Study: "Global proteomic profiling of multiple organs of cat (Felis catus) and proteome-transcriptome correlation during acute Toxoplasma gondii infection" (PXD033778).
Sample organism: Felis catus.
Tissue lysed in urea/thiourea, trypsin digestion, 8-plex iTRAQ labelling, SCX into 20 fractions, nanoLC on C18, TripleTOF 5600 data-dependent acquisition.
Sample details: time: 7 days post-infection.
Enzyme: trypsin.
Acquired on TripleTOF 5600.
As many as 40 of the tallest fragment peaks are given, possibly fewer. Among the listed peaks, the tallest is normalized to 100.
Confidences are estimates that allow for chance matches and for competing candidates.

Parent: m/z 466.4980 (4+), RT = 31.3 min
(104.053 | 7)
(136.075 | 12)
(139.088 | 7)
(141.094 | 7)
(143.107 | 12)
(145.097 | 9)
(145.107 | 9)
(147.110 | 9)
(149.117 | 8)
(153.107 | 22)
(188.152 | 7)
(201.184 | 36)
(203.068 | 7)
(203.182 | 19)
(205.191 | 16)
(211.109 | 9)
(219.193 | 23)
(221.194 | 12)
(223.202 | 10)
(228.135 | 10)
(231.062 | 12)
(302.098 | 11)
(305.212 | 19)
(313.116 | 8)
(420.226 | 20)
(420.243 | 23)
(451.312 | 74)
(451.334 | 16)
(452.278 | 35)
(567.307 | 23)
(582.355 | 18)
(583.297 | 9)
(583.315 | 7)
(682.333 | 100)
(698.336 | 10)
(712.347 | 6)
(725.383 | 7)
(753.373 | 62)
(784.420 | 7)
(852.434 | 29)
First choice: (itraq8)-FDDAVVQSDMK(itraq8)
Estimated confidence: secure
Mods: an iTRAQ 8-plex tag on the N-terminus and an iTRAQ 8-plex tag on K11
Formula: C67[13C]14H131N19[15N]2O26S
Theoretical neutral mass: 1861.9705 Da
Mass error: -4.1 ppm
Matched intensity: 54%
Source protein: Heat shock protein family A (Hsp70) member 8 (HSPA8, A0ABI7YYV4)
Residues: 87-97
Taxon: Felis catus
Observed mass: 1861.963 Da
Order not shown by the fragments: V6-Q7, S8-D9
Peaks accounted for: 451.312 y1 +K(itraq8) | 582.355 y2 +M | 784.420 y4 +SD | 452.278 b1 +(itraq8)-F | 567.307 b2 +D | 682.333 b3 +D | 753.373 b4 +A | 852.434 b5 +V | 228.135 internal VQ | 231.062 internal DD | 302.098 internal DDA | 104.053 M immonium | 305.212 intact tag